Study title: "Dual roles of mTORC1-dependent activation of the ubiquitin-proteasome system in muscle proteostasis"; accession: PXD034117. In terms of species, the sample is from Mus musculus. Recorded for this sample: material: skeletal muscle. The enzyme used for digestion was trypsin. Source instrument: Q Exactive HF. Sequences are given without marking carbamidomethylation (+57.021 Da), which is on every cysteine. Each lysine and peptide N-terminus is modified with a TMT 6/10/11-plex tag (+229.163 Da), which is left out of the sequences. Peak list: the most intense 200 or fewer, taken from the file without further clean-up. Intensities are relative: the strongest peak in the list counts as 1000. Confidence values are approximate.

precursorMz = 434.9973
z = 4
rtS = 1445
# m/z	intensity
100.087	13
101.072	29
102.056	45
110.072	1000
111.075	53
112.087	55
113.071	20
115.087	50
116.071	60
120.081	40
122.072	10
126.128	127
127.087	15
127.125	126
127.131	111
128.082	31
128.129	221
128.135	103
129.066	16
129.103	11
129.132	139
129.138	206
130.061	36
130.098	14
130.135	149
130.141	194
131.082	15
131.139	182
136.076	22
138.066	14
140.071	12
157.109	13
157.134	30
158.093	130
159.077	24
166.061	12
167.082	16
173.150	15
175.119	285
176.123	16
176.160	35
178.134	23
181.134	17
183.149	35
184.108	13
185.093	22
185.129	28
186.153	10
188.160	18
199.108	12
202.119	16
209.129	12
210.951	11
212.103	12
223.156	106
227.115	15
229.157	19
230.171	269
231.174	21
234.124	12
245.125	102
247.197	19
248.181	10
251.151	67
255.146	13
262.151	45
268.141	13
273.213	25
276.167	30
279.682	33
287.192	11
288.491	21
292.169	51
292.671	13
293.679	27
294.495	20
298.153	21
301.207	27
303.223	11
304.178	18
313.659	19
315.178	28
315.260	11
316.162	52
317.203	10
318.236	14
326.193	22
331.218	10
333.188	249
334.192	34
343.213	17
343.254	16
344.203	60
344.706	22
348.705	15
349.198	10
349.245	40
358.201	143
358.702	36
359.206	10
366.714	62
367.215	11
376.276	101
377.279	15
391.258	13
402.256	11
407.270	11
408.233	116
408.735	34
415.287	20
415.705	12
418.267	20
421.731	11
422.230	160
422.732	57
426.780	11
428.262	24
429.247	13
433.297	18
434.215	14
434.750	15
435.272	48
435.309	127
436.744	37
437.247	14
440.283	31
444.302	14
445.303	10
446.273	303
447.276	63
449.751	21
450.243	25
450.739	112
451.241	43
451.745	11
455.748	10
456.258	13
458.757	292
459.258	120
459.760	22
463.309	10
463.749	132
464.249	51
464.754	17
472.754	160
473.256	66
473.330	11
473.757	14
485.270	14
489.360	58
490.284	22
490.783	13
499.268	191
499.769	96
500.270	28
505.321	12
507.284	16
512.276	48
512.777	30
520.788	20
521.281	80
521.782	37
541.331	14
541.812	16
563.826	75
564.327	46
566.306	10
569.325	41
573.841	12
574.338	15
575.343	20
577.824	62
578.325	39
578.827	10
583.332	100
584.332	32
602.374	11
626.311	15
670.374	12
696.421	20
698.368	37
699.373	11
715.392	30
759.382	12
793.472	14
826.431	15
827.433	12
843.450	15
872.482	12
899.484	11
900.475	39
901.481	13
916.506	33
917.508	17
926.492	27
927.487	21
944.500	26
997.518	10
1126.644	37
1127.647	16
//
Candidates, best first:
- AREEQTPLHIASR (0.99)
Mods: only the fixed ones; Formula: C71[13C]4H126N23[15N]O23; Mass error: +4.0 ppm; Intensity explained: 66%; Bond coverage: 12 of 12; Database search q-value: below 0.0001; From protein: Ankyrin-2 (Ank2, Q8C8R3); Species: Mus musculus; Residues whose order the peaks leave open: none
Annotation:
* 175.119 = y_1
* 262.151 = y_2
* 333.188 = y_3
* 446.273 = y_4
* 583.332 = y_5
* 292.169 = y_5^2
* 696.421 = y_6
* 793.472 = y_7
* 301.207 = b_1
* 229.157 = b_2^2
* 293.679 = b_3^2
* 715.392 = b_4
* 358.201 = b_4^2
* 843.450 = b_5
* 422.230 = b_5^2
* 944.500 = b_6
* 472.754 = b_6^2
* 521.281 = b_7^2
* 577.824 = b_8^2
* 157.109 = y_1-18
* 158.093 = y_1-17
* 245.125 = y_2-17
* 315.178 = y_3-18
* 316.162 = y_3-17
* 428.262 = y_4-18
* 429.247 = y_4-17
* 566.306 = y_5-17
* 440.283 = b_2-17
* 569.325 = b_3-17
* 698.368 = b_4-17
* 349.198 = b_4-18^2
* 826.431 = b_5-17
* 926.492 = b_6-18
* 463.749 = b_6-18^2
* 512.276 = b_7-18^2
* 273.213 = a_1
* 916.506 = a_6
* 131.082 = internal-AS-28
* 157.134 = internal-IA-28
* 159.077 = internal-AS
* 185.129 = internal-IA
* 199.108 = internal-TP
* 223.156 = internal-LH-28
* 251.151 = internal-LH
* 435.272 = internal-LHIA
* 101.072 = immonium Q
* 102.056 = immonium E
* 110.072 = immonium H
* 112.087 = immonium R-17
* 230.171 = intact tag
* 126.128 = reporter ion
* 127.125 = reporter ion
* 127.131 = reporter ion
* 128.129 = reporter ion
* 128.135 = reporter ion
* 129.132 = reporter ion
* 129.138 = reporter ion
* 130.135 = reporter ion
* 130.141 = reporter ion
* 131.139 = reporter ion
* 111.075 = immonium H iso1
* 176.123 = y_1 iso1
* 231.174 = intact tag iso1
* 292.671 = y_5^2 iso1
* 334.192 = y_3 iso1
* 358.702 = b_4^2 iso1
* 359.206 = b_4^2 iso2
* 422.732 = b_5^2 iso1
* 447.276 = y_4 iso1
* 464.249 = b_6-18^2 iso1
* 464.754 = b_6-18^2 iso2
* 473.256 = b_6^2 iso1
* 473.757 = b_6^2 iso2
* 512.777 = b_7-18^2 iso1
* 521.782 = b_7^2 iso1
* 578.325 = b_8^2 iso1
* 578.827 = b_8^2 iso2
* 584.332 = y_5 iso1
* 699.373 = b_4-17 iso1
* 827.433 = b_5-17 iso1
* 917.508 = a_6 iso1
* 927.487 = b_6-18 iso1